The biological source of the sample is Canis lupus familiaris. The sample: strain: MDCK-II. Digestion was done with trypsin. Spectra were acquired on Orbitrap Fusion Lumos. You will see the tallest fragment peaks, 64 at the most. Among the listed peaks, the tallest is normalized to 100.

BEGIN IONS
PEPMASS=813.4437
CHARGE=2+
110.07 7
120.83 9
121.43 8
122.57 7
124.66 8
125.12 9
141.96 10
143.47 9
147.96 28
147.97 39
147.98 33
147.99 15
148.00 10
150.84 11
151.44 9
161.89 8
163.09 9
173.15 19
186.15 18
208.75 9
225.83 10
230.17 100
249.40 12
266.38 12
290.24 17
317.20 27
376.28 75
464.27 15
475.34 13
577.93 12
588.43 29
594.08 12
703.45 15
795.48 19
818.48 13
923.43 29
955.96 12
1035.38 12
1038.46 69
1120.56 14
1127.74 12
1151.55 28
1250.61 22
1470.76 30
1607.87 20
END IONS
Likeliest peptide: [TMT6plex]-SFTNEDDLVK[TMT6plex]
Estimated confidence: 99%
Modified residues: a TMT 6/10/11-plex tag on the N-terminus and a TMT 6/10/11-plex tag on K10
Precursor mass error: +0.9 ppm
Matched intensity: 48%
Bonds covered: 7 of 9
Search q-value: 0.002
Protein match: AP-3 complex subunit beta-1 (AP3B1, Q7YRF1)
Position in protein: 524-533
Taxon: Canis lupus
Identified fragments: {"230.17": "cleaved tag", "317.20": "b1", "376.28": "y1", "464.27": "b2", "475.34": "y2", "588.43": "y3", "703.45": "y4", "818.48": "y5", "923.43": "b6", "1038.46": "b7", "1151.55": "b8", "1250.61": "b9"}